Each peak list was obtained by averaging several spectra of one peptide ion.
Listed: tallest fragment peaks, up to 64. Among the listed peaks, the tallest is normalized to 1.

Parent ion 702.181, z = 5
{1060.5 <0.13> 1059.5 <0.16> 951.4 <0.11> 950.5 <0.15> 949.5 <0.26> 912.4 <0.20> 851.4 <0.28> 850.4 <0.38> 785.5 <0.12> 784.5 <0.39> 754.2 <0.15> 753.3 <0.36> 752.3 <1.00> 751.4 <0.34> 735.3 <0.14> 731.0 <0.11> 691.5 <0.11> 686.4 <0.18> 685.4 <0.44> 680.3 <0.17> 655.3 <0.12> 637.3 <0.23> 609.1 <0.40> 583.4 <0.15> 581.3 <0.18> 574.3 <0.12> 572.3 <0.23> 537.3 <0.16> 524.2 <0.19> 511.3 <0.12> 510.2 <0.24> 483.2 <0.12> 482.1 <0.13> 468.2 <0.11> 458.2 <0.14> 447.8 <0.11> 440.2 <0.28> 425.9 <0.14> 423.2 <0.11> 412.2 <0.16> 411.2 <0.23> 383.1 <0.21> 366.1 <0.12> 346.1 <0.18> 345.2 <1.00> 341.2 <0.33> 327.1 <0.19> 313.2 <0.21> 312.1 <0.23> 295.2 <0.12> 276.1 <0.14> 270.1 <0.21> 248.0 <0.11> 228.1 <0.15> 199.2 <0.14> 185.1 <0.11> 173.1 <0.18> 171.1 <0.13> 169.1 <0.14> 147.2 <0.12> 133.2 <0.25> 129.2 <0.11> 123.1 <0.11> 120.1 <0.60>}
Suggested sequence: VGLVAPVDVVVPPGN[Deamidated]TGLDPSQTSFFQVLNIPTK
Match confidence: 50%
Alternative assignments: VGLVAPVDVVVPPGNTGLDPSQ[Deamidated]TSFFQVLNIPTK 35%; something unlisted 15%
Protein's organism: Zea mays
Marked peaks (first sequence): y(1) at 147.2, y(2) at 248.0, y(3) at 345.2, y(3)^2 at 173.1, y(4) at 458.2, y(5) at 572.3, y(6) at 685.4, y(7) at 784.5, y(8) at 912.4, y(9) at 1059.5, b(3) at 270.1, b(5) at 440.2, b(6) at 537.3, b(8) at 751.4, b(9) at 850.4, y(3)-18 at 327.1, a(4) at 341.2, b(10) or b(20)^2 at 949.5, immonium F at 120.1, y(6) M+1 at 686.4, y(7) M+1 at 785.5, y(9) M+1 at 1060.5

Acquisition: This one is from Zea mays. MS/MS fragmentation: HCD. Low-resolution MS/MS; allow 0.5 m/z on fragment masses.